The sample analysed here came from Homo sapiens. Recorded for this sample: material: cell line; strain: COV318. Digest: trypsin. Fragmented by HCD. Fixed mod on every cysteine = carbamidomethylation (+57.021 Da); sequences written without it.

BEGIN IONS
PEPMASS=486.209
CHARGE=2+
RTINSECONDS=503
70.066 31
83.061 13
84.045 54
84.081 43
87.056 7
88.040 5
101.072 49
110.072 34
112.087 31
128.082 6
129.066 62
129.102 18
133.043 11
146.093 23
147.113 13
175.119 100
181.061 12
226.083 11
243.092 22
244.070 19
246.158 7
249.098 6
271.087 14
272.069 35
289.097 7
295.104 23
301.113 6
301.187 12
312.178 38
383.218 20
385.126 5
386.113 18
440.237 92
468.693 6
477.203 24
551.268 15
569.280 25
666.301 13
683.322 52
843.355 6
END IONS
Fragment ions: 175.119 y1 | 312.178 y2 | 383.218 y3 | 440.237 y4 | 569.280 y5 | 683.322 y6 | 843.355 y7 | 289.097 b2 | 551.268 y5-H2O | 666.301 y6-NH3 | 271.087 b2-H2O | 272.069 b2-NH3 | 385.126 b3-H2O | 386.113 b3-NH3 | 101.072 a1 | 477.203 p-H2O^2+ | 129.066 internal-GA | 301.113 internal-NEG | 84.045 Imm-E-H2O | 87.056 Imm-N | 110.072 Imm-H | 112.087 Imm-R-NH3 | 133.043 Imm-C(cam)
Candidates, best first:
1) QCNEGAHR, 99%
Monoisotopic mass: 970.4039 Da
Bond coverage: 7 of 7
Organism: Homo sapiens
Residues whose order the peaks leave open: none